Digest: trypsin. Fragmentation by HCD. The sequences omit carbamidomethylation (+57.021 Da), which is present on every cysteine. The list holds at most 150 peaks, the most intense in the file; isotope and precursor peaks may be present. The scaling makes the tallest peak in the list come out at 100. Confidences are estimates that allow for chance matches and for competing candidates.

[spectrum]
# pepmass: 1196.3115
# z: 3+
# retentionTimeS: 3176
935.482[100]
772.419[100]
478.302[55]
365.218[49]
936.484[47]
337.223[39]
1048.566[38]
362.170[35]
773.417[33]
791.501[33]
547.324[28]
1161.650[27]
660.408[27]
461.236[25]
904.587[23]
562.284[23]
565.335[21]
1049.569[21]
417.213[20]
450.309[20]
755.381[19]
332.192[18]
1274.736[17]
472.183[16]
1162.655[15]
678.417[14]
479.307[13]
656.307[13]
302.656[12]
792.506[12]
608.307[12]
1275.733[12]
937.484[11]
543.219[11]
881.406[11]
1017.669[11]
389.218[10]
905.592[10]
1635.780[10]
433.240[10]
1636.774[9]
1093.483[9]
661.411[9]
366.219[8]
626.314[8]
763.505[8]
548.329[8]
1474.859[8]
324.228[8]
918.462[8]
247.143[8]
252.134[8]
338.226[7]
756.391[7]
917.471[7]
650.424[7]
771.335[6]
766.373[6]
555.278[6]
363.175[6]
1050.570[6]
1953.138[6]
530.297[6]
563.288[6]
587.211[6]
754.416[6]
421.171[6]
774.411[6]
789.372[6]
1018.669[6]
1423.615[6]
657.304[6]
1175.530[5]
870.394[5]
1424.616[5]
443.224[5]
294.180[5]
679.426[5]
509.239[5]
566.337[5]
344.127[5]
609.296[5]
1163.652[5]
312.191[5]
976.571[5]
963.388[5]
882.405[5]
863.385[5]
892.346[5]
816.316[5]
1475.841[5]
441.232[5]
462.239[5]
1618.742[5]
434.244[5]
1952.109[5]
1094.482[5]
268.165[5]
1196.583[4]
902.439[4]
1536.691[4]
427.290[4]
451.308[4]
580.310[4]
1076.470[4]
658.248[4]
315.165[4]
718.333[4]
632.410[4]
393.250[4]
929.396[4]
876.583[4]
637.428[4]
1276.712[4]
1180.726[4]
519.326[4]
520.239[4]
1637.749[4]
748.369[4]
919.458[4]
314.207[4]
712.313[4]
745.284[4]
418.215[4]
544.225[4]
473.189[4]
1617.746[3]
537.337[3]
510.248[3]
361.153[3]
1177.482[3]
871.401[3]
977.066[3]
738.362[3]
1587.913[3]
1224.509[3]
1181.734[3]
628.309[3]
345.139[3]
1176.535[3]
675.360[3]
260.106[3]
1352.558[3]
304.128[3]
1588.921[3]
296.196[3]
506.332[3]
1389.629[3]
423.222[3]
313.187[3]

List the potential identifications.
FVDVFGTDPDMQALVPGPILSLLLLYPLTENAK, almost certain

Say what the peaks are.
| m/z | ion |
|---|---|
| 247.143 | b2 |
| 252.134 | int. PGP |
| 260.106 | int. MQ |
| 268.165 | int. GPI |
| 294.180 | int. PLT-H2O |
| 296.196 | int. ILS-H2O |
| 312.191 | int. PLT |
| 313.187 | int. QAL |
| 314.207 | int. ILS |
| 315.165 | y3-NH3 |
| 324.228 | int. PIL |
| 332.192 | y3 |
| 344.127 | int. PDM |
| 345.139 | int. TEN |
| 362.170 | b3 |
| 363.175 | b3 isotope |
| 365.218 | int. PGPI |
| 366.219 | int. PGPI isotope |
| 421.171 | int. FGTD |
| 427.290 | int. ILSL |
| 441.232 | int. PLTE |
| 443.224 | b4-H2O |
| 461.236 | b4 |
| 462.239 | b4 isotope |
| 472.183 | int. PDMQ |
| 473.189 | int. PDMQ isotope |
| 478.302 | int. PGPIL |
| 479.307 | int. PGPIL isotope |
| 543.219 | int. PDMQA |
| 544.225 | int. PDMQA isotope |
| 555.278 | int. PLTEN |
| 562.284 | y5 |
| 563.288 | y5 isotope |
| 565.335 | int. PGPILS |
| 566.337 | int. PGPILS isotope |
| 580.310 | a5 |
| 608.307 | b5 |
| 626.314 | int. PLTENA |
| 637.428 | int. PILSLL |
| 656.307 | int. PDMQAL |
| 657.304 | int. PDMQAL isotope |
| 675.360 | y6 |
| 748.369 | b7-H2O |
| 754.416 | y7-H2O |
| 755.381 | y7-NH3 |
| 756.391 | y7-NH3 isotope |
| 766.373 | b7 |
| 772.419 | y7 |
| 773.417 | y7 isotope |
| 863.385 | b8-H2O |
| 881.406 | b8 |
| 882.405 | b8 isotope |
| 917.471 | y8-H2O |
| 918.462 | y8-NH3 |
| 919.458 | y8-NH3 isotope |
| 935.482 | y8 |
| 936.484 | y8 isotope |
| 937.484 | y8 2nd isotope |
| 976.571 | y18++ |
| 977.066 | y18++ isotope |
| 1048.566 | y9 |
| 1049.569 | y9 isotope |
| 1050.570 | y9 2nd isotope |
| 1093.483 | b10 |
| 1094.482 | b10 isotope |
| 1161.650 | y10 |
| 1162.655 | y10 isotope |
| 1163.652 | y10 2nd isotope |
| 1224.509 | b11 |
| 1274.736 | y11 |
| 1275.733 | y11 isotope |
| 1423.615 | b13 |
| 1424.616 | b13 isotope |
| 1474.859 | y13 |
| 1536.691 | b14 |
| 1587.913 | y14 |
| 1588.921 | y14 isotope |
| 1617.746 | b15-H2O |
| 1618.742 | b15-NH3 |
| 1635.780 | b15 |
| 1636.774 | b15 isotope |

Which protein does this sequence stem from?
Ubiquitin carboxyl-terminal hydrolase (EmuJ_001029600, A0A068YDF7), residues 28 to 60.

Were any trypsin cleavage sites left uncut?
The peptide contains none.